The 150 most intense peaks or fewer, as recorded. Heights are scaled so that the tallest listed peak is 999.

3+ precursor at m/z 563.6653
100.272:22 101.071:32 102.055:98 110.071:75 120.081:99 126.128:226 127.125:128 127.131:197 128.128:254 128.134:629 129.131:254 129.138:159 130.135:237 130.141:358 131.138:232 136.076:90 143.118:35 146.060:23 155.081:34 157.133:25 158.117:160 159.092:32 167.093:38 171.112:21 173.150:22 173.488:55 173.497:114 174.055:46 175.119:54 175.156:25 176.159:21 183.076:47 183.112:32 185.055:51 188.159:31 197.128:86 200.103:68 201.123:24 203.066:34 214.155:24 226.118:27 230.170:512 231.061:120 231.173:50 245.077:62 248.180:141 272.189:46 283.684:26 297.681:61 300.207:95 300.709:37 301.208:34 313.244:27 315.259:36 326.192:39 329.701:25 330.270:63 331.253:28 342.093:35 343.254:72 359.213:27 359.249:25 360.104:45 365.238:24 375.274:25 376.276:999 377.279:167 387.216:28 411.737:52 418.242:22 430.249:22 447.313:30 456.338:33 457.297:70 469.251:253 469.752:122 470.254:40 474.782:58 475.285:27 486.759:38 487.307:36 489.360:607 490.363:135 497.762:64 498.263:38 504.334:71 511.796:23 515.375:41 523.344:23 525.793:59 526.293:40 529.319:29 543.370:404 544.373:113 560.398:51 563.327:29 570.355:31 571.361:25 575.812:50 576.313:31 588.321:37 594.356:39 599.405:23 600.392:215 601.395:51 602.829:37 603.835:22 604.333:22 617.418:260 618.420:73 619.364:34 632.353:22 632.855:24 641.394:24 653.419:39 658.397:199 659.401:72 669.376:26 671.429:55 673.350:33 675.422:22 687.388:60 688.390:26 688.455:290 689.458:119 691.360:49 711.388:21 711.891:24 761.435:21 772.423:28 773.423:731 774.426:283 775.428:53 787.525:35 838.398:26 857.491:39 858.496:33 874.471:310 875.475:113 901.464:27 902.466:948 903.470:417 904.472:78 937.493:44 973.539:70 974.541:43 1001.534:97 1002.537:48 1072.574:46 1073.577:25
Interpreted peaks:
376.276: y(1) +K(tmt)
489.360: y(2) +L
617.418: y(3) +Q
688.455: y(4) +A
787.525: y(5) +V
343.254: b(1) +(tmt)-L
543.370: b(2) +K(lac)
272.189: b(2)++
658.397: b(3) +D
329.701: b(3)++
773.423: b(4) +D
387.216: b(4)++
902.466: b(5) +E
1001.534: b(6) +V
1072.574: b(7) +A
359.249: y(1)-NH3
599.405: y(3)-H2O
600.392: y(3)-NH3
671.429: y(4)-NH3
315.259: a(1)
515.375: a(2)
874.471: a(5)
973.539: a(6)
143.118: internal VA-CO
171.112: internal VA
200.103: internal AQ
203.066: internal DD-CO
231.061: internal DD
245.077: internal DE
342.093: internal DDE-H2O
360.104: internal DDE
101.071: Q immonium
102.055: E immonium
230.170: intact tag
126.128: reporter
127.125: reporter
127.131: reporter
128.128: reporter
128.134: reporter
129.131: reporter
129.138: reporter
130.135: reporter
130.141: reporter
131.138: reporter
231.173: intact tag isotope
377.279: y(1) isotope
490.363: y(2) isotope
544.373: b(2) isotope
601.395: y(3)-NH3 isotope
618.420: y(3) isotope
659.401: b(3) isotope
689.458: y(4) isotope
774.426: b(4) isotope
775.428: b(4) 2nd isotope
875.475: a(5) isotope
903.470: b(5) isotope
904.472: b(5) 2nd isotope
974.541: a(6) isotope
1002.537: b(6) isotope
1073.577: b(7) isotope
Interpretation: (tmt)-LK(lac)DDEVAQLK(tmt)
Assignment confidence: 0.75
Other possibilities: something unlisted (0.25)
Measured neutral mass: 1687.974 Da

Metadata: Organism of origin: Sus scrofa domesticus. Sample conditions: strain: Large White; material: myocardial tissue. Enzymatic digestion was performed using trypsin. The mass spectrometer used was Orbitrap Fusion, with HCD as the fragmentation method.